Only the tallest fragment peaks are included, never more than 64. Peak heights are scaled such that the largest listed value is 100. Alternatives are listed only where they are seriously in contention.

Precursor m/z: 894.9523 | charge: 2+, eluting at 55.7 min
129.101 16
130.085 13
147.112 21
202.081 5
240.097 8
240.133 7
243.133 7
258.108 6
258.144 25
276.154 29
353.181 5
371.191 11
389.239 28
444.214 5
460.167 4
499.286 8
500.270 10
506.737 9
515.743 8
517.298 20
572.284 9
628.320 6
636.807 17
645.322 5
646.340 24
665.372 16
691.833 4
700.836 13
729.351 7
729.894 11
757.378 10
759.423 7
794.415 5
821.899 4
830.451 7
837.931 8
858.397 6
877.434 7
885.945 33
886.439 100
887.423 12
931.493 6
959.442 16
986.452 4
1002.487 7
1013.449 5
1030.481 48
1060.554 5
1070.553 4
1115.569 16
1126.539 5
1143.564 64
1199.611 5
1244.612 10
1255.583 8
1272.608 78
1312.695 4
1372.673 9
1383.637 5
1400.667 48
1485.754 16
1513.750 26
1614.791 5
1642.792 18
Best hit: NSEELRETAIEQLEK (confident)
Molecular formula: C74H125N21O30
Calculated mass: 1787.8901 Da
Precursor error: -0.0 ppm
Share of listed intensity explained: 93%
Cleavages seen: 13 of 14
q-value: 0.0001
Observed mass: 1787.890 Da
Residues whose order the peaks leave open: L5-R6
Marked peaks: 886.439 (prec-NH3++) | 1272.608 (b11) | 1143.564 (b10) | 1400.667 (b12) | 1030.481 (b9) | 885.945 (prec-H2O++) | 276.154 (y2) | 389.239 (y3) | 1513.750 (b13) | 258.144 (y2-H2O) | 646.340 (y5) | 147.112 (y1) | 517.298 (y4) | 1642.792 (b14) | 636.807 (b11++) | 1115.569 (a10) | 1485.754 (a13) | 129.101 (y1-H2O) | 959.442 (b8) | 665.372 (y11++) | 700.836 (b12++) | 130.085 (y1-NH3) | 729.894 (y12++) | 371.191 (int(IEQ)) | 1244.612 (a11) | 500.270 (y4-NH3) | 757.378 (b13++) | 1372.673 (a12) | 506.737 (b9-H2O++) | 572.284 (b10++) | 240.097 (int(EQ-H2O)) | 515.743 (b9++) | 1255.583 (b11-NH3) | 499.286 (y4-H2O) | 837.931 (y14++) | 759.423 (y6) | 729.351 (b6) | 1002.487 (a9) | 243.133 (int(EL)) | 858.397 (b7) | 258.108 (int(EQ)) | 1060.554 (y9) | 353.181 (int(IEQ-H2O)) | 1126.539 (b10-NH3) | 1013.449 (b9-NH3) | 1383.637 (b12-NH3) | 794.415 (y13++) | 1614.791 (a14) | 202.081 (b2) | 460.167 (b4) | 821.899 (b14++) | 691.833 (b12-H2O++)

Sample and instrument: Derived from Lathyrus oleraceus. Recorded for this sample: material: chloroplast membrane fraction; extract: sucrose gradient membrane fraction, in-gel tryptic digest. Enzymatic digestion was performed using trypsin. These spectra were measured on Orbitrap Eclipse.